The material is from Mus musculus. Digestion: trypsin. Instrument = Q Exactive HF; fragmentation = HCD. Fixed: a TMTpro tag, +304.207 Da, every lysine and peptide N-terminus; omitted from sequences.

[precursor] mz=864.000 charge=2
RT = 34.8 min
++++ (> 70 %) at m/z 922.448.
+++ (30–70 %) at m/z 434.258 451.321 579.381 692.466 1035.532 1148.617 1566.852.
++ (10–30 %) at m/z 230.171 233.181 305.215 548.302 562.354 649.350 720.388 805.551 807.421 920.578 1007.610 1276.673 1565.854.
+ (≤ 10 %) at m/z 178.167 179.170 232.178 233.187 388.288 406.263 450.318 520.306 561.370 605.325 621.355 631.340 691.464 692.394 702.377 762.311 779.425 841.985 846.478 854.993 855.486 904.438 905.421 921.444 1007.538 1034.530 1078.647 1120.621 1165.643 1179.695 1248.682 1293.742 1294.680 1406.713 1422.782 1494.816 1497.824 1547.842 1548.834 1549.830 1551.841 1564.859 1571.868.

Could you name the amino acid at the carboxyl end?
K (lysine).

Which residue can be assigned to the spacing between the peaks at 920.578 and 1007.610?
For a gap of 87.032, the match is serine (S), with residue mass 87.032.

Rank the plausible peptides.
ENTASDILQK (very strong)

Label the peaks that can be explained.
y1 451.321, y2 579.381, y3 692.466, y4 805.551, y5 920.578, y6 1007.610, y7 1078.647, y8 1179.695, y9 1293.742, b1 434.258, b2 548.302, b3 649.350, b4 720.388, b5 807.421, b6 922.448, b7 1035.532, b8 1148.617, b9 1276.673, y2-H2O 561.370, y2-NH3 562.354, b3-H2O 631.340, b4-H2O 702.377, b6-H2O 904.438, b6-NH3 905.421, a1 406.263, a2 520.306, a3 621.355, a4 692.394, a5 779.425, a7 1007.538, a8 1120.621, a9 1248.682, precursor-H2O^2 854.993, precursor-NH3^2 855.486, whole tag 305.215

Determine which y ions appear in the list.
y1, y2, y3, y4, y5, y6, y7, y8 and y9.

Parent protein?
DnaJ homolog subfamily C member 11 (Dnajc11, Q5U458), residues 425 to 434.

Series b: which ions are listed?
b1, b2, b3, b4, b5, b6, b7, b8 and b9.

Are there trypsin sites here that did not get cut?
Missed sites: 0.